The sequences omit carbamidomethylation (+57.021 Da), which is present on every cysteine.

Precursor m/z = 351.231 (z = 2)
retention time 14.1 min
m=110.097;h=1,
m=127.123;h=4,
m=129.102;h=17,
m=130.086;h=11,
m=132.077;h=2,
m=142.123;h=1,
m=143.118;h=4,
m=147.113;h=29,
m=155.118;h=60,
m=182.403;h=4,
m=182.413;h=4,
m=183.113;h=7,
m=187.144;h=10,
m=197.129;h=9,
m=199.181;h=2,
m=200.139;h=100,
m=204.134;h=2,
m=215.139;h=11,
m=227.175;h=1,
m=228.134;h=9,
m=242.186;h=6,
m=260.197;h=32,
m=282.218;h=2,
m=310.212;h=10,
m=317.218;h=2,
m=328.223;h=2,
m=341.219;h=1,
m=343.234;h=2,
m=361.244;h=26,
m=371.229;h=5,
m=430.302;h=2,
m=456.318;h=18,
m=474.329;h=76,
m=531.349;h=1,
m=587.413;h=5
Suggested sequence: GLGLTLK
Probability: 99%
Calculated mass: 700.4483 Da
Matched intensity: 78%
Cleavages seen: 5 of 6
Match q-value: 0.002
Measured neutral mass: 700.447 Da
Residues whose order the peaks leave open: G1-L2
Fragment assignments:
m=110.097;h=1 [?],
m=127.123;h=4 [?],
m=129.102;h=17 [y1-H2O],
m=130.086;h=11 [y1-NH3],
m=132.077;h=2 [?],
m=142.123;h=1 [?],
m=143.118;h=4 [a2],
m=147.113;h=29 [y1],
m=155.118;h=60 [?],
m=182.403;h=4 [?],
m=182.413;h=4 [?],
m=183.113;h=7 [?],
m=187.144;h=10 [int(LT-CO)],
m=197.129;h=9 [int(LT-H2O)],
m=199.181;h=2 [?],
m=200.139;h=100 [a3],
m=204.134;h=2 [?],
m=215.139;h=11 [int(LT)],
m=227.175;h=1 [?],
m=228.134;h=9 [b3],
m=242.186;h=6 [y2-H2O],
m=260.197;h=32 [y2],
m=282.218;h=2 [?],
m=310.212;h=10 [int(LTL-H2O)],
m=317.218;h=2 [?],
m=328.223;h=2 [int(LTL)],
m=341.219;h=1 [b4],
m=343.234;h=2 [y3-H2O],
m=361.244;h=26 [y3],
m=371.229;h=5 [?],
m=430.302;h=2 [?],
m=456.318;h=18 [y4-H2O],
m=474.329;h=76 [y4],
m=531.349;h=1 [y5],
m=587.413;h=5 [?]

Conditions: The proteins underwent trypsin digestion. The instrument in this experiment was Orbitrap Exploris 240.